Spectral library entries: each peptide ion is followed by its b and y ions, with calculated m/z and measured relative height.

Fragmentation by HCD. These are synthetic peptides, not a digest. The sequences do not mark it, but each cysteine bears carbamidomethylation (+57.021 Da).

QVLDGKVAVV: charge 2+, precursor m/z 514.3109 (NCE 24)
<pre>
118.086; 45% [y_1]
217.155; 24% [y_2]
228.134; 54% [b_2]
288.192; 3% [y_3]
341.218; 11% [b_3]
370.719; 2% [b_7^2]
387.260; 2% [y_4]
400.747; 20% [y_8^2]
406.237; 5% [b_8^2]
455.771; 25% [b_9^2]
515.355; 2% [y_5]
572.377; 32% [y_6]
687.404; 58% [y_7]
740.430; 3% [b_7]
800.488; 100% [y_8]
811.467; 12% [b_8]
899.556; 5% [y_9]
910.536; 11% [b_9]
</pre>

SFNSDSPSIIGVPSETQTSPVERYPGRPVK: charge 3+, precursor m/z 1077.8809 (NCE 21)
<pre>
235.108; 3% [b_2]
349.151; 4% [b_3]
436.183; 4% [b_4]
486.791; 1% [y_8^2]
551.210; 14% [b_5]
638.242; 19% [b_6]
649.372; 4% [y_11^2]
692.888; 2% [y_12^2]
743.412; 1% [y_13^2]
807.442; 1% [y_14^2]
822.326; 2% [b_8]
857.965; 4% [y_15^2]
922.487; 1% [y_16^2]
935.411; 9% [b_9]
966.003; 1% [y_17^2]
1014.529; 100% [y_18^2]
1048.495; 14% [b_10]
1064.063; 7% [y_19^2]
1092.574; 70% [y_20^2]
1105.516; 2% [b_11]
1149.116; 45% [y_21^2]
1204.584; 16% [b_12]
1249.174; 5% [y_23^2]
1297.700; 63% [y_24^2]
1341.216; 27% [y_25^2]
1398.730; 11% [y_26^2]
1442.246; 7% [y_27^2]
1499.267; 2% [y_28^2]
</pre>

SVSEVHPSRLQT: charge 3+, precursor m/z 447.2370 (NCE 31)
<pre>
120.066; 4% [y_1]
187.108; 9% [b_2]
351.201; 4% [y_6^2]
361.208; 1% [y_3]
419.730; 16% [y_7^2]
469.264; 2% [y_8^2]
517.309; 1% [y_4]
577.302; 20% [y_10^2]
604.341; 4% [y_5]
626.836; 1% [y_11^2]
701.394; 100% [y_6]
838.453; 13% [y_7]
937.521; 2% [y_8]
</pre>

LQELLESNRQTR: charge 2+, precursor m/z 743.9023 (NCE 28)
<pre>
175.119; 53% [y_1]
242.150; 51% [b_2]
276.167; 12% [y_2]
371.193; 50% [b_3]
381.204; 22% [y_6^2]
404.225; 15% [y_3]
484.277; 32% [b_4]
558.810; 100% [y_9^2]
597.361; 11% [b_5]
623.331; 20% [y_10^2]
687.360; 10% [y_11^2]
726.403; 63% [b_6]
761.401; 35% [y_6]
890.444; 7% [y_7]
1083.579; 10% [b_9]
1211.638; 13% [b_10]
1312.686; 26% [b_11]
</pre>

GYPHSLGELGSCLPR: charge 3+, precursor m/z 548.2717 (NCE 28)
<pre>
175.119; 14% [y_1]
221.092; 8% [b_2]
272.172; 30% [y_2]
273.147; 7% [y_4^2]
316.663; 10% [y_5^2]
345.174; 10% [y_6^2]
385.256; 25% [y_3]
401.716; 14% [y_7^2]
421.196; 9% [b_8^2]
477.738; 8% [b_9^2]
506.248; 6% [b_10^2]
545.286; 36% [y_4]
632.318; 39% [y_5]
655.320; 6% [b_6]
663.335; 5% [y_12^2]
689.340; 100% [y_6]
711.862; 34% [y_13^2]
802.424; 16% [y_7]
841.384; 52% [b_8]
954.468; 15% [b_9]
</pre>

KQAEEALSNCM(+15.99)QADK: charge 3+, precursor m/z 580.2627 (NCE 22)
<pre>
147.113; 11% [y_1]
257.161; 1% [b_2]
262.140; 23% [y_2]
293.645; 2% [b_5^2]
304.639; 1% [y_5^2]
328.198; 2% [b_3]
329.164; 15% [b_6^2]
333.177; 14% [y_3]
384.654; 12% [y_6^2]
385.706; 23% [b_7^2]
429.222; 28% [b_8^2]
441.676; 28% [y_7^2]
457.241; 3% [b_4]
461.235; 9% [y_4]
485.192; 61% [y_8^2]
486.243; 4% [b_9^2]
541.734; 18% [y_9^2]
566.259; 13% [b_10^2]
577.252; 3% [y_10^2]
586.283; 14% [b_5]
608.271; 20% [y_5]
639.776; 4% [b_11^2]
641.774; 1% [y_11^2]
657.320; 100% [b_6]
703.806; 8% [b_12^2]
706.295; 1% [y_12^2]
739.324; 12% [b_13^2]
741.814; 1% [y_13^2]
768.302; 30% [y_6]
770.404; 57% [b_7]
796.838; 15% [b_14^2]
805.843; 1% [y_14^2]
857.436; 14% [b_8]
882.344; 34% [y_7]
969.376; 46% [y_8]
971.479; 4% [b_9]
1082.460; 2% [y_9]
1131.510; 1% [b_10]
</pre>

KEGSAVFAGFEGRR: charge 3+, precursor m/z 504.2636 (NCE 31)
<pre>
175.119; 7% [y_1]
194.624; 3% [y_3^2]
258.145; 5% [b_2]
315.166; 2% [b_3]
332.680; 1% [y_5^2]
361.191; 1% [y_6^2]
388.242; 2% [y_3]
396.709; 3% [y_7^2]
470.243; 6% [y_8^2]
473.235; 2% [b_5]
497.753; 1% [b_10^2]
519.778; 5% [y_9^2]
555.296; 6% [y_10^2]
572.304; 2% [b_6]
598.812; 6% [y_11^2]
627.323; 89% [y_12^2]
691.844; 100% [y_13^2]
719.372; 2% [b_7]
721.374; 4% [y_6]
792.411; 3% [y_7]
939.480; 2% [y_8]
</pre>